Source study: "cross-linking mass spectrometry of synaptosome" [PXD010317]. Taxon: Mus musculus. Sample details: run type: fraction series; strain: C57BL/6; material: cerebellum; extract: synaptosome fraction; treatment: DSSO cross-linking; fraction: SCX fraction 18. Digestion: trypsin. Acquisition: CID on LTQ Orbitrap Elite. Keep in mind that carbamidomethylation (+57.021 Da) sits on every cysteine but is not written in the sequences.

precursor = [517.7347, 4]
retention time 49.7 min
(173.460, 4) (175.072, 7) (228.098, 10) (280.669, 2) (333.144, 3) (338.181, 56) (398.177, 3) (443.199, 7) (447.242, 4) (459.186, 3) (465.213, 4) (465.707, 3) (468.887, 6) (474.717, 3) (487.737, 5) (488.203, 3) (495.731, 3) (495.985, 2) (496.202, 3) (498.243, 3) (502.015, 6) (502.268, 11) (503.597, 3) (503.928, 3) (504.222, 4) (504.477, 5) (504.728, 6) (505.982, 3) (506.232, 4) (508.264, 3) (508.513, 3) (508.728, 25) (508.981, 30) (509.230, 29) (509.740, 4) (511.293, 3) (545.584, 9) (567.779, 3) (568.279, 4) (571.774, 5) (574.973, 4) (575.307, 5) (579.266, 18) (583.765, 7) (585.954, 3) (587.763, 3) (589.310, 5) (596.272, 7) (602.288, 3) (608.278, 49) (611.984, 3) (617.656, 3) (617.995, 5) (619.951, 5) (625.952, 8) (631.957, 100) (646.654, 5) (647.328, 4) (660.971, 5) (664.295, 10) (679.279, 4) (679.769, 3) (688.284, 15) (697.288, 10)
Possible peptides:
1. SSASTTEFHCVADDRSAAR (probable, 90%)
Formula: C82H130N28O33S
Monoisotopic mass: 2066.9076 Da
Share of listed intensity explained: 50%
Bonds covered: 8 of 18
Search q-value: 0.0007
Observed mass: 2066.910 Da
Residues the ladder does not order: T6-E7, F8-D13, R15-R19
Peak identities: 280.669 = y5++, 338.181 = y6++, 468.887 = y12+++, 545.584 = y14+++, 579.266 = y15+++, 608.278 = y16+++, 631.957 = y17+++, 660.971 = y18+++, 175.072 = b2, 333.144 = b4, 697.288 = b13++, 228.098 = b3-H2O, 465.707 = b9-H2O++, 688.284 = b13-H2O++